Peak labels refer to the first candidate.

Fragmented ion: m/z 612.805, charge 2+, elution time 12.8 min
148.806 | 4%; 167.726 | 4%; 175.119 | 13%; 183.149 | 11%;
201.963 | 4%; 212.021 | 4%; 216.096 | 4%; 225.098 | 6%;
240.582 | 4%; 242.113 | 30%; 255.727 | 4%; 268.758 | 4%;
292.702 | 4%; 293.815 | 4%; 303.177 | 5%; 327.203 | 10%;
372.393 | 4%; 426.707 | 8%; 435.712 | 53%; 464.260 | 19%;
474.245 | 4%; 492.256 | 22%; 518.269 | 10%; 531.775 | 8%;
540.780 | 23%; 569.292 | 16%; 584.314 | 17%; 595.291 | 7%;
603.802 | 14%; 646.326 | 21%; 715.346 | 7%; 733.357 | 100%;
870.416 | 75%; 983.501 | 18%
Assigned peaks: 175.119 = y1; 216.096 = int(SQ); 225.098 = int(HS); 242.113 = b3; 303.177 = y2; 426.707 = y7-H2O++; 435.712 = y7++; 464.260 = a5; 474.245 = b5-H2O; 492.256 = b5; 518.269 = y4; 531.775 = y9-H2O++; 540.780 = y9++; 569.292 = y10++; 603.802 = parent-H2O++; 646.326 = y5; 715.346 = y6-H2O; 733.357 = y6; 870.416 = y7; 983.501 = y8
Plausible peptides:
* SGPLHSQSQQR: firm
Chemical formula: C49H81N19O18 | Calculated mass: 1223.6007 Da | Explained intensity: 84% | Bonds covered: 9 of 10 | Protein: VASt domain-containing protein (AXG93_223s1190, A0A176W6D9) | Position in protein: 121-131 | Organism: Marchantia polymorpha | Neutral mass: 1223.595 Da

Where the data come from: Taxon: Marchantia polymorpha. Protein cleavage by trypsin. Instrument used: Orbitrap Exploris 480. Fragmentation used: HCD.